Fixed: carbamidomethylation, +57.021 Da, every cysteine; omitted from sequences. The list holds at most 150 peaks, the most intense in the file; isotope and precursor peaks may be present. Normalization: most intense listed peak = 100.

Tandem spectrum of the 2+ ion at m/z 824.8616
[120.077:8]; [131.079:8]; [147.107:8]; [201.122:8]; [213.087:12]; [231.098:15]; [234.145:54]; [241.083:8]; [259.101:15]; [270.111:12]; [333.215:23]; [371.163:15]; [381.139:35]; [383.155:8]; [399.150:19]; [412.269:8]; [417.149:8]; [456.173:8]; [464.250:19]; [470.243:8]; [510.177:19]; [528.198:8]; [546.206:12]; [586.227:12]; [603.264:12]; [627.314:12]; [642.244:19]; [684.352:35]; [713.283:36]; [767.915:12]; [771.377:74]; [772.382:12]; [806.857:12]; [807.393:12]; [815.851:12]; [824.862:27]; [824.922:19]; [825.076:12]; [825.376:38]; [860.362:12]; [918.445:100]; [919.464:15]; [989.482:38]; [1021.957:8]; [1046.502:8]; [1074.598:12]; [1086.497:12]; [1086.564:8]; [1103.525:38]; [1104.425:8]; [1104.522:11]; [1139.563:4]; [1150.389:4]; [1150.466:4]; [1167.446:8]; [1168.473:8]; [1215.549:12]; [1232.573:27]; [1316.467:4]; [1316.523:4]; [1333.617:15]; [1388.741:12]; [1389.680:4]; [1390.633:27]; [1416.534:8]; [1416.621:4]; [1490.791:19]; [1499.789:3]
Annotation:
m/z 918.445: y8
m/z 771.377: y7
m/z 234.145: y2
m/z 989.482: y9
m/z 1103.525: y10
m/z 713.283: b7-H2O
m/z 684.352: y6
m/z 824.862: prec(2+)
m/z 1232.573: y11
m/z 1390.633: y13
m/z 333.215: y3
m/z 642.244: b6-H2O
m/z 399.150: b4-H2O
m/z 464.250: y4
m/z 231.098: a2
m/z 1333.617: y12
m/z 815.851: prec-H2O(2+)
m/z 860.362: b8-H2O
m/z 1086.497: y10-NH3
m/z 546.206: b5
m/z 627.314: y5
m/z 772.382: y7 isotope
m/z 1215.549: y11-NH3
m/z 1104.522: y10 isotope
m/z 241.083: b2-H2O
m/z 528.198: b5-H2O
m/z 1167.446: b11-H2O
m/z 1168.473: b11-NH3
m/z 1316.523: b12
Best match: EEGTENAFSGYMVSK
Probability correct: 0.99
Competing matches: none in contention
Monoisotopic mass: 1647.7087 Da
Matched intensity: 62%
Bonds covered: 12 of 14
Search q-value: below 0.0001
Neutral mass: 1647.709 Da
Stretches of unproven order: S14-K15

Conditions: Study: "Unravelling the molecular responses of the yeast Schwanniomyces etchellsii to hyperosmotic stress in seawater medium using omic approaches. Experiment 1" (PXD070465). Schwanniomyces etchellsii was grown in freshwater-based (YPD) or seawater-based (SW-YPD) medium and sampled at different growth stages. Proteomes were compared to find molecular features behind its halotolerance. Sample conditions: organism: Schwanniomyces etchellsii; strain: CECT 11406; material: yeast cells. Digestion enzyme: trypsin. Acquisition was done on TripleTOF 6600+.